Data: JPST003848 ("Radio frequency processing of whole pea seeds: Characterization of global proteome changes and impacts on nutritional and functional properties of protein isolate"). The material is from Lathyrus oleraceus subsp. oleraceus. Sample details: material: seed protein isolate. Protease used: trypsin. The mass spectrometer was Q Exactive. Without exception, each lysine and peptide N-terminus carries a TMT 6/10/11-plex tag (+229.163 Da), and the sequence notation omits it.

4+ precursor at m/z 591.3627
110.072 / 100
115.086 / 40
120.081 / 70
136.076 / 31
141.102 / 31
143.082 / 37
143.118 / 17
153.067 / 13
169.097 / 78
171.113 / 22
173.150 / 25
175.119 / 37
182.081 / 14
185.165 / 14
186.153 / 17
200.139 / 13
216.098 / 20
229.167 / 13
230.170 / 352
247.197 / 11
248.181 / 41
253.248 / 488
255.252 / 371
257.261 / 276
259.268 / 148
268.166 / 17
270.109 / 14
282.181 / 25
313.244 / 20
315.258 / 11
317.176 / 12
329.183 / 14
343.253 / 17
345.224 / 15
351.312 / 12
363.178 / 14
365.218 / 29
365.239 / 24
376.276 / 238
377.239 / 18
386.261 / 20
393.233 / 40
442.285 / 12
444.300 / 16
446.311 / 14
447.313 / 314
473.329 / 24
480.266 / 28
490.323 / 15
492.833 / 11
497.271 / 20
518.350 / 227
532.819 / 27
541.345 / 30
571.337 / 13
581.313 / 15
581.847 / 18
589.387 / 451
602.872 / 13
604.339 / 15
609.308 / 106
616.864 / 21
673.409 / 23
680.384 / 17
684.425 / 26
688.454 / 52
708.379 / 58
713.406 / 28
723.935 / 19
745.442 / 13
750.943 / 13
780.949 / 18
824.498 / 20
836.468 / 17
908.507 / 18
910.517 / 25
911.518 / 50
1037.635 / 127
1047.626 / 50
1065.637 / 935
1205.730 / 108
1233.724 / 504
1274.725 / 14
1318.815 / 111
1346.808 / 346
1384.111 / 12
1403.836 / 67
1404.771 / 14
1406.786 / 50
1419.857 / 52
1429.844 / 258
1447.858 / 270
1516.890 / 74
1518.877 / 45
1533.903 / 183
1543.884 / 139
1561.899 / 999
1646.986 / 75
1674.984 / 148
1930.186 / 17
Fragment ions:
y_1 +K 376.276
y_2 +A 447.313
y_3 +A 518.350
y_4 +A 589.387
y_5 +V 688.454
b_1 +Y 393.233
b_2 +S 480.266
b_3 +E 609.308
b_4 +V 708.379
b_5 +K 1065.637
b_6(2+) +P 581.847
b_7 +A 1233.724
b_8 +L 1346.808
b_9 +T 1447.858
b_10 +N 1561.899
b_11 +L 1674.984
b_5-18 1047.626
b_9-18 1429.844
b_10-18 1543.884
a_1 365.239
a_3 581.313
a_4 680.384
a_5 1037.635
a_7 1205.730
a_8 1318.815
a_9 1419.857
a_10 1533.903
a_11 1646.986
AA-28 internal 115.086
PA-28 internal 141.102
AA internal 143.082
VA-28 internal 143.118
PA internal 169.097
VA internal 171.113
TN internal 216.098
PAL internal 282.181
LTN internal 329.183
PALTN internal 497.271
SEVK internal 673.409
immonium Y 136.076
intact tag 230.170
Top candidate: YSEVKPALTNLVAAAK 99%
Mods: only the fixed ones
Elemental formula: C100[13C]12H187N22[15N]3O29
Monoisotopic mass: 2361.4240 Da
Mass error: -1.0 ppm
Explained intensity: 72%
Cleavages seen: 15 of 15
Taxon: Pisum sativum
Measured neutral mass: 2361.422 Da